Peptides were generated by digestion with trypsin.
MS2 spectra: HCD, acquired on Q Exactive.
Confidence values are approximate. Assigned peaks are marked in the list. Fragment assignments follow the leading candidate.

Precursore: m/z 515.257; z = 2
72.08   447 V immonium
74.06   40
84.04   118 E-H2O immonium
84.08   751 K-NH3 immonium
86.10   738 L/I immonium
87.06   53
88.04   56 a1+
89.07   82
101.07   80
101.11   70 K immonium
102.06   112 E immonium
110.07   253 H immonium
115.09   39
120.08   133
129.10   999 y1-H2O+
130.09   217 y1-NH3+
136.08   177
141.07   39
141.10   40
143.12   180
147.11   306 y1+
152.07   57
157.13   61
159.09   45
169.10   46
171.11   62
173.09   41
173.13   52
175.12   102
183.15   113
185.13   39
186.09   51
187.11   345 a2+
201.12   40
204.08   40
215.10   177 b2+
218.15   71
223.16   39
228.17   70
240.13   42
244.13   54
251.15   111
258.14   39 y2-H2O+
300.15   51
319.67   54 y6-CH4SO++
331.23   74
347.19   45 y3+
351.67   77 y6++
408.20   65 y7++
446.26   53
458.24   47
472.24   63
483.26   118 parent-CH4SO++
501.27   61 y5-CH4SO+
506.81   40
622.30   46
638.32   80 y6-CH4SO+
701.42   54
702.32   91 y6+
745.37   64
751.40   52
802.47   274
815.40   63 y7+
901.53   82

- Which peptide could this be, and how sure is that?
  DVLHM(ox)AAEK - 0.99

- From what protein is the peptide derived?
  Cytidylate kinase (ANACAC_00425, B0MA51, Anaerostipes caccae), residues 35 to 43.

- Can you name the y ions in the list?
  y1, y3, y6 and y7.

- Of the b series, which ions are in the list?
  b2.